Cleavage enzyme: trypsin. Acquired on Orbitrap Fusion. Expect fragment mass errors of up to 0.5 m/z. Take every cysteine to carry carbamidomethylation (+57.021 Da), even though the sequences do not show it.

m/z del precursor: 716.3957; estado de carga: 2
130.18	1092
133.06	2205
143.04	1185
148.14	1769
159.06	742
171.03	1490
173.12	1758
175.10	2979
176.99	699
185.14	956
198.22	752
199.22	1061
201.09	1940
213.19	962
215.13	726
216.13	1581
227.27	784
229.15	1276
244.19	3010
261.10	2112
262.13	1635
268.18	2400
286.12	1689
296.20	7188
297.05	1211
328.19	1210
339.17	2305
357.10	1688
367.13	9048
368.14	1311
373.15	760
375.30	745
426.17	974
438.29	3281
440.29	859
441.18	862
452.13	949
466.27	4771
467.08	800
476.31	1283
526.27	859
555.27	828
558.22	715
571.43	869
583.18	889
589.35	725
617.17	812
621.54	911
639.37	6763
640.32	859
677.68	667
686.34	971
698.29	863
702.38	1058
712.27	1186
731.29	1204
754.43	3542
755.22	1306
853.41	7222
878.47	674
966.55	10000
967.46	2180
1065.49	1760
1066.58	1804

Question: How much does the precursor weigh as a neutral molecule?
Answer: A neutral mass of 1430.777 Da follows from (m/z − 1.00728) × 2.

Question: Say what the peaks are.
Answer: 175.10 y1; 262.13 y2; 268.18 a3; 296.20 b3; 339.17 a4; 367.13 b4; 368.14 b4 isotope; 375.30 y3; 438.29 a5; 466.27 b5; 467.08 b5 isotope; 476.31 y4; 639.37 y5; 640.32 y5 isotope; 754.43 y6; 853.41 y7; 966.55 y8; 967.46 y8 isotope; 1065.49 y9

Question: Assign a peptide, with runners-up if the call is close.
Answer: [Gln->pyro-Glu]-QALAVLVDYTISR (99%)

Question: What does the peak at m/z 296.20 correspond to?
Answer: Peak at m/z 296.20, assigned b3: the first 3 residues (QAL), charge 1+.